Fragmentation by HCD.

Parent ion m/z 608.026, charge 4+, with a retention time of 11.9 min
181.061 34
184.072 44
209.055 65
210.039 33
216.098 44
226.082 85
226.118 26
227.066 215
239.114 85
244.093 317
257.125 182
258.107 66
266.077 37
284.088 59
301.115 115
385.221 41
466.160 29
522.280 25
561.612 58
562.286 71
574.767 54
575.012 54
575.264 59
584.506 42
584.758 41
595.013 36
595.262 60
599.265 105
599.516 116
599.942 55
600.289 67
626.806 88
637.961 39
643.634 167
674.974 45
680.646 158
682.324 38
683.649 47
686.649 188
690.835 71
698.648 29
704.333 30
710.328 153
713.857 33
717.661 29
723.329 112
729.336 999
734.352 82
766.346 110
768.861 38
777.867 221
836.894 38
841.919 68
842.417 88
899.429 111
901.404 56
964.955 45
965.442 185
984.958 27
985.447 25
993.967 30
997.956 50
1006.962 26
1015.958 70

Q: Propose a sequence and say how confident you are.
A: DQGAEMDKSSQETQRSEHKTH
Confidence: 99%

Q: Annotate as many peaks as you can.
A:
m/z 257.125: y_2+ +TH
m/z 385.221: y_3+ +K
m/z 522.280: y_4+ +H
m/z 562.286: y_9++
m/z 626.806: y_10++ +E
m/z 690.835: y_11++ +Q
m/z 734.352: y_12++ +S
m/z 777.867: y_13++ +S
m/z 841.919: y_14++ +K
m/z 561.612: y_14+++
m/z 899.429: y_15++ +D
m/z 964.955: y_16++ +M
m/z 643.634: y_16+++
m/z 686.649: y_17+++ +E
m/z 710.328: y_18+++ +A
m/z 729.336: y_19+++ +G
m/z 244.093: b_2+ +DQ
m/z 301.115: b_3+ +G
m/z 239.114: y_2-H2O+
m/z 682.324: y_11-NH3++
m/z 768.861: y_13-H2O++
m/z 226.082: b_2-H2O+
m/z 227.066: b_2-NH3+
m/z 284.088: b_3-NH3+
m/z 216.098: a_2+
m/z 258.107: int QE
m/z 842.417: y_14++ 13C